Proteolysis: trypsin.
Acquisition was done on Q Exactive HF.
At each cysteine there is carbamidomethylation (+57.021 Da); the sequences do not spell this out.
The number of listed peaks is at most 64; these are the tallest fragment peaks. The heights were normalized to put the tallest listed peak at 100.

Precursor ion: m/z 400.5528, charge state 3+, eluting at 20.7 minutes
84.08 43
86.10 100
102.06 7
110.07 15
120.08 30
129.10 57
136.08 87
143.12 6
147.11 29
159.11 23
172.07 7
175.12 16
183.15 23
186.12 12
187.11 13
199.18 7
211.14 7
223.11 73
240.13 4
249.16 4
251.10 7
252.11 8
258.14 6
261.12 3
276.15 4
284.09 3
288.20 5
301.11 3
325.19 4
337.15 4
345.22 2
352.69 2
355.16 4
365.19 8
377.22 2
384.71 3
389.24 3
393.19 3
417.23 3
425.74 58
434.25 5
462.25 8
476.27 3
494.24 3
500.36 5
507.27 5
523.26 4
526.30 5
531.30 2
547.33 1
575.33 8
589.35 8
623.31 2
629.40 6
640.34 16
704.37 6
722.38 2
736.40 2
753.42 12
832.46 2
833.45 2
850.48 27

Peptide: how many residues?
Its length is 10 residues.

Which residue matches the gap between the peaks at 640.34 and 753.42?
The gap equals 113.08 and corresponds to leucine or isoleucine (L/I), which has a residue mass of 113.08.

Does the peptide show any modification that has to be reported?
No.

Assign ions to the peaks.
147.11: y1 +K | 276.15: y2 +E | 389.24: y3 +I | 526.30: y4 +H | 640.34: y5 +N | 753.42: y6 +I | 377.22: y6++ | 850.48: y7 +P | 425.74: y7++ | 507.27: y8++ +Y | 187.11: b2 +VS | 129.10: y1-H2O | 258.14: y2-H2O | 623.31: y5-NH3 | 736.40: y6-NH3 | 832.46: y7-H2O | 833.45: y7-NH3 | 417.23: y7-NH3++ | 159.11: a2 | 183.15: internal PI-CO | 211.14: internal PI | 223.11: internal SY-CO | 251.10: internal SY | 252.11: internal NH | 261.12: internal YP | 325.19: internal PIN | 365.19: internal INH | 462.25: internal PINH | 494.24: internal NHIE | 575.33: internal PINHI | 704.37: internal PINHIE | 84.08: Imm-K-NH3 | 86.10: Imm-L/I | 102.06: Imm-E | 110.07: Imm-H | 136.08: Imm-Y

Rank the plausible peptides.
VSYPINHIEK (very strong, 99%)

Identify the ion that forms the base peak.
Peak at m/z 86.10, assigned Imm-L/I: the immonium ion of leucine or isoleucine.

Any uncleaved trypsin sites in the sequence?
There are none.